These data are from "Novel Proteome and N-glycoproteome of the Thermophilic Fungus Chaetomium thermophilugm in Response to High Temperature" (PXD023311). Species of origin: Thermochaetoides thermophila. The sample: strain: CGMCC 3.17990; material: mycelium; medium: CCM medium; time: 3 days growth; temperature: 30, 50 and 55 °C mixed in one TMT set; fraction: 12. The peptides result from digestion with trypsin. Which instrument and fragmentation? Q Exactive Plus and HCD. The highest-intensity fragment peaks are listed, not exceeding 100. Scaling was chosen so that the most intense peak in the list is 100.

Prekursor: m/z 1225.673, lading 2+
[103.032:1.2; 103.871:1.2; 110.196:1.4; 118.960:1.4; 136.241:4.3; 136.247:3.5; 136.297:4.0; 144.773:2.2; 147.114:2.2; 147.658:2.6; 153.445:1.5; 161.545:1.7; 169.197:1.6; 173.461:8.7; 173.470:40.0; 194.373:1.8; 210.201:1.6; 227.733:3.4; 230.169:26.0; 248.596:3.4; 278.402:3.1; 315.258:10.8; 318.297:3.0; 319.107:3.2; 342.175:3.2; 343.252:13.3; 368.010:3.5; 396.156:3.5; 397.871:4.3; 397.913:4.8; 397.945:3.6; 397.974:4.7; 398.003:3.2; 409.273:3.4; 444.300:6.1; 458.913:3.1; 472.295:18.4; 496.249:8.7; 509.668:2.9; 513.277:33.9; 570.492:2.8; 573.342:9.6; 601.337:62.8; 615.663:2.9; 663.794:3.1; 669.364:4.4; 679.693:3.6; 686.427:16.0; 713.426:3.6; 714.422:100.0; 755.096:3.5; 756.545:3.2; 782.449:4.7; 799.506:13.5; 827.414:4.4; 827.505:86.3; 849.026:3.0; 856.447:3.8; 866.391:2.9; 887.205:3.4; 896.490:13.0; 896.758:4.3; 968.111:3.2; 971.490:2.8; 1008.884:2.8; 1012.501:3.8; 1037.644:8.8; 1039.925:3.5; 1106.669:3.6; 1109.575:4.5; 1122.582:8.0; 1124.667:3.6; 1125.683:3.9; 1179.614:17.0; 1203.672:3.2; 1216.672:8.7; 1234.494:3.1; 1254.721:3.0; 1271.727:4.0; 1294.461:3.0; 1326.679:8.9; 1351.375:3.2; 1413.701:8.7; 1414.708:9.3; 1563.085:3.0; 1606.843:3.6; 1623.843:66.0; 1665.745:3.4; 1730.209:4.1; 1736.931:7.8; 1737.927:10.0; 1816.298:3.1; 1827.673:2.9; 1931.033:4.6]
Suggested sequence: (tmt)-LEELLPLSFGPENLGVPGPSR, probability 99%
Molecular formula: C109[13C]4H181N26[15N]O33; Calculated mass: 2449.3420 Da; Matched intensity: 71%; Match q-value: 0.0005; Source protein: Cytidine deaminase (CTHT_0057810, G0SCN0); Residues: 163-183; Precursor neutral mass: 2449.331 Da; Order not fixed by the main ion series: P6-L7, P11-E12, G15-V16, P17-R21
Identified fragments: b_4 = 714.422 | b_5 = 827.505 | y_16 = 1623.843 | b_3 = 601.337 | y_5 = 513.277 | cleaved tag = 230.169 | b_2 = 472.295 | y_12 = 1179.614 | a_4 = 686.427 | a_5 = 799.506 | b_1 = 343.252 | y_9 = 896.490 | a_1 = 315.258 | y_17 isotope = 1737.927 | a_3 = 573.342 | y_14 isotope = 1414.708 | y_13 = 1326.679 | b_7 = 1037.644 | y_14 = 1413.701 | parent-18^2 = 1216.672 | y_5-17 = 496.249 | y_11 = 1122.582 | y_17 = 1736.931 | a_2 = 444.300 | y_8 = 782.449 | y_7 = 669.364 | b_9 = 1271.727 | b_8-18 = 1106.669 | b_8 = 1124.667 | y_3-17 = 342.175